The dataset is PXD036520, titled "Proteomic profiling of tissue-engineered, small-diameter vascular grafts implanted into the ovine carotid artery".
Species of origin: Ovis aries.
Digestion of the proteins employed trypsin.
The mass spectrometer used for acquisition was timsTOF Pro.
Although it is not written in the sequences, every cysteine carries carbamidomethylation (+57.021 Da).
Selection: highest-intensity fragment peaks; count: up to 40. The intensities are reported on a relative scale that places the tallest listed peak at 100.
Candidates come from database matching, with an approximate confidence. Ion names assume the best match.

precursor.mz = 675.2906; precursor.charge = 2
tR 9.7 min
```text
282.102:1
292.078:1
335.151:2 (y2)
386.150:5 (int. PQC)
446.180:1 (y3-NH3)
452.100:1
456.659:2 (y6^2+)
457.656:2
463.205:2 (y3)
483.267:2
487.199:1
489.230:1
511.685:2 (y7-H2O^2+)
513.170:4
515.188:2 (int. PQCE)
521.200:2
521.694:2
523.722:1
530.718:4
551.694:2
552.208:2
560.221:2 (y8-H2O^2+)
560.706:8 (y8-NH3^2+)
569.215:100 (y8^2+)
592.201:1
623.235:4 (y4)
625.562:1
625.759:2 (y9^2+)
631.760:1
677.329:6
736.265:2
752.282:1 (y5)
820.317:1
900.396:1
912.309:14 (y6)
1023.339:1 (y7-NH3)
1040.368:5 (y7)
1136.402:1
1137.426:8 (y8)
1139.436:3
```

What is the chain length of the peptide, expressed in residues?
10 residues in total.

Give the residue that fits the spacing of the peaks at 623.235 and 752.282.
Between the peaks lies a gap of 129.047, matching glutamate (E), for which the residue mass is 129.043.

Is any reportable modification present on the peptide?
Nope.

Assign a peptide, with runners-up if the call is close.
VLPQCECQCR
Confidence: confident, 99%
Not ruled out: none close

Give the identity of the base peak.
The ion at m/z 569.215 is y8^2+, corresponding to the last 8 residues (PQCECQCR), charge 2+.

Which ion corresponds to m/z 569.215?
The peak at m/z 569.215 is y8^2+: the last 8 residues (PQCECQCR), charge 2+.

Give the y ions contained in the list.
y2, y3, y4, y5, y6, y7, y8 and y9.

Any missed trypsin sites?
Missed cleavages: none.